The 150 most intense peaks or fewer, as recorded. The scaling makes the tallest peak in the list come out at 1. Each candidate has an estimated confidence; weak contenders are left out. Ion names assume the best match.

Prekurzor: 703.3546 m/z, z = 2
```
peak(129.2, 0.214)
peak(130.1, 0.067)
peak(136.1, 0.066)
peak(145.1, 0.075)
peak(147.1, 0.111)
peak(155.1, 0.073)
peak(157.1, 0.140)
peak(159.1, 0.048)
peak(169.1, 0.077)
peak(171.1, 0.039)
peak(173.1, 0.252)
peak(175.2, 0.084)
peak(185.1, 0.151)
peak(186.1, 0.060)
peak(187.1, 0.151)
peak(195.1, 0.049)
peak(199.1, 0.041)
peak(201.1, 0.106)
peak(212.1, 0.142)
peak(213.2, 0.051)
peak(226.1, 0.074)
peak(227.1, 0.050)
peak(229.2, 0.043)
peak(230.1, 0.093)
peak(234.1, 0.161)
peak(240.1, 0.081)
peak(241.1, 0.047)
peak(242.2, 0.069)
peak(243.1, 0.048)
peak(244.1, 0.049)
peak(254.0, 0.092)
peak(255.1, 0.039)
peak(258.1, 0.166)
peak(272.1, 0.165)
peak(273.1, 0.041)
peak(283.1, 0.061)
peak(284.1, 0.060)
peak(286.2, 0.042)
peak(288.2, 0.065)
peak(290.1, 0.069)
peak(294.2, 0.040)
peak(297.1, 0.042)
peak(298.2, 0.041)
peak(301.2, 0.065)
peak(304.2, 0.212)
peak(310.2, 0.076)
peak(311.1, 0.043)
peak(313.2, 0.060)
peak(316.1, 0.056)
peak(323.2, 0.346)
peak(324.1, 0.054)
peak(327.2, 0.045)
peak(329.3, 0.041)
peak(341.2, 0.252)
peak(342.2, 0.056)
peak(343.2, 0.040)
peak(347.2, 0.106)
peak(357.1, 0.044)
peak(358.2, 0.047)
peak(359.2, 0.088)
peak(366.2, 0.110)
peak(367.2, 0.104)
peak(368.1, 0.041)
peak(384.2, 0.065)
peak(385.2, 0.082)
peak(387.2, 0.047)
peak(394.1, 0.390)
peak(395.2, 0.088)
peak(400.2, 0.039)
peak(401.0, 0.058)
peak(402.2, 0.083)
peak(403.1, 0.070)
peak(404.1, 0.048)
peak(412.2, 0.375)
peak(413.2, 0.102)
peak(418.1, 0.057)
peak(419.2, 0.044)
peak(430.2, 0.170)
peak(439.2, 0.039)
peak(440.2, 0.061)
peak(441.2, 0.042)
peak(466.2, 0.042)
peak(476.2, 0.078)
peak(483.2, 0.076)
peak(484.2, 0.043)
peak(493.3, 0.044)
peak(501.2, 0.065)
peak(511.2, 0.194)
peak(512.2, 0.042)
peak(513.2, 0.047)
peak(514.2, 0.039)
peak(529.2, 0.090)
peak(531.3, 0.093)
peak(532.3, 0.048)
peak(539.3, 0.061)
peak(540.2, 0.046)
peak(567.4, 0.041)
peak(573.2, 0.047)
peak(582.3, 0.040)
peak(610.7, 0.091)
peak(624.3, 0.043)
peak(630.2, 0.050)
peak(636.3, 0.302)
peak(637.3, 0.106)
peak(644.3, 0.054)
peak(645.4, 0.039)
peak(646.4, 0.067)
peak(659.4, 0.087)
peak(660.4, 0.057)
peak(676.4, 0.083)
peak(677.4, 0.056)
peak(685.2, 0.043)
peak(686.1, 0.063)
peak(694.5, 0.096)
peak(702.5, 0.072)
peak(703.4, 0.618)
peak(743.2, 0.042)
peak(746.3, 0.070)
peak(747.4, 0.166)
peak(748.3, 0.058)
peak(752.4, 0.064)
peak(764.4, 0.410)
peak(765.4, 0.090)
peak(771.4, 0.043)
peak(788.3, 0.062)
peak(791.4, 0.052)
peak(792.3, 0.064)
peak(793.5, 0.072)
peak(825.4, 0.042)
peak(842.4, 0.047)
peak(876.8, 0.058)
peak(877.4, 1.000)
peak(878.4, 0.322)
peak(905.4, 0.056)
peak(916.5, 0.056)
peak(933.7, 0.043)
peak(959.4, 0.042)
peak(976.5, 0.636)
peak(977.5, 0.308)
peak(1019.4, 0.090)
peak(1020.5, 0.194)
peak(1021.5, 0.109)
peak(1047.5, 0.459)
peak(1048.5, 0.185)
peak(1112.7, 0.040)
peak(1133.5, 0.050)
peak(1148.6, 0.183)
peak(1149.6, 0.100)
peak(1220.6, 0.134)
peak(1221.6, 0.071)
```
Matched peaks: y1 +K 147.1, y2 +S 234.1, y3 +L 347.2, y4 +E 476.2, y5 +C(+57.02) 636.3, y6 +Q 764.4, y7 +L 877.4, y8 +V 976.5, y9 +A 1047.5, y10 +T 1148.6, b2 +EG 187.1, b3 +A 258.1, b4 +T 359.2, b5 +A 430.2, b6 +V 529.2, y1-H2O 129.2, y6-H2O 746.3, y6-NH3 747.4, b2-H2O 169.1, b3-H2O 240.1, b4-H2O 341.2, b5-H2O 412.2, b6-H2O 511.2, b7-H2O 624.3, b8-H2O 752.4, a2 159.1, a3 230.1, a5 402.2, precursor-H2O^2 694.5, b5-H2O 13C 413.2, b6-H2O 13C 512.2, y5 13C 637.3, y6-NH3 13C 748.3, y6 13C 765.4, y7 13C 878.4, y8 13C 977.5, y9 13C 1048.5, y10 13C 1149.6
Leading candidate: EGATAVLQC(+57.02)ELSK
How sure: very high, 99%
Alternatives: none in contention
Modifications: carbamidomethylation on C9; Theoretical neutral mass: 1404.6919 Da; Precursor error: +2.0 ppm; Matched intensity: 46%; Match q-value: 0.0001; Protein match: Obscurin (OBSCN, Q5VST9); Location: 3815-3827; Observed mass: 1404.695 Da; Order not fixed by the main ion series: E1-G2

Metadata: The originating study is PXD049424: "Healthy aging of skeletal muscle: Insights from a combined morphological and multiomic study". Biological source: Homo sapiens. Label-free proteomic profiling of healthy human skeletal muscle biopsies from two groups, to describe molecular differences in muscle under physiological conditions. The proteomes of the two groups were compared as part of a combined morphological, transcriptomic and proteomic study. Sample conditions: material: skeletal muscle biopsy; clinical group: healthy (no neuromuscular disorder); extract: whole tissue protein lysate, tryptic digest. The digestion used trypsin. Precursors were fragmented using HCD; instrument: Orbitrap Fusion Lumos. Fragment tolerance: 0.5 m/z.